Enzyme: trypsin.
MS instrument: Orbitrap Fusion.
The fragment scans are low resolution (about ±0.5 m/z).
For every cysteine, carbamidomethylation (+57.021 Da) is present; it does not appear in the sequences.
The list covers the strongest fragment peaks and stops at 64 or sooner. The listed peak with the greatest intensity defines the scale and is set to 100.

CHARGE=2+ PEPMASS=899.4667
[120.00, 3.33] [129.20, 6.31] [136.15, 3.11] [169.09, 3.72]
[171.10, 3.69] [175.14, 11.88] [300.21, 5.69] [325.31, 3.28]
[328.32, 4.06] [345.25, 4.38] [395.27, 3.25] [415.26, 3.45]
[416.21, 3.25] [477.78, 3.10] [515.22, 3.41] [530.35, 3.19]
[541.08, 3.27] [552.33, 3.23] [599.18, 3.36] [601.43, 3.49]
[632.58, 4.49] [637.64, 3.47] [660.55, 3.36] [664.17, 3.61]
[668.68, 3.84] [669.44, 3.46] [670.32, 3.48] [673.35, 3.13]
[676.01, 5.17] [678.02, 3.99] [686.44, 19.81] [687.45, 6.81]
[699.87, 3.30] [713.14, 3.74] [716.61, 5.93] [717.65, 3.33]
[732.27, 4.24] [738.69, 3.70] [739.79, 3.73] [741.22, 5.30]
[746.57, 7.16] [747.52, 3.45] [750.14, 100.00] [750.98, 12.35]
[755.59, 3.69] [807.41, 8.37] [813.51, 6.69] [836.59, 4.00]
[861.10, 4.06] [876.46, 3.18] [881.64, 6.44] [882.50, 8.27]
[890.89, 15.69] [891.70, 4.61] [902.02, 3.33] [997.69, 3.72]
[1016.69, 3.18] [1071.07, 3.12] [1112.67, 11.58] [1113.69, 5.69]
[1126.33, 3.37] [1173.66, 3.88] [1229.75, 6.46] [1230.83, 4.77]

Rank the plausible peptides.
IADLRGQNEDQNVGIR (0.99)

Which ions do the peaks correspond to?
y1: 175.14
b3: 300.21
y3-17: 328.32
y3: 345.25
b4-18: 395.27
b5-17: 552.33
y6: 686.44
y6 iso1: 687.45
y13(2+): 750.14
y14(2+): 807.41
b9: 997.69
b10: 1112.67
b10 iso1: 1113.69
y11: 1229.75
y11 iso1: 1230.83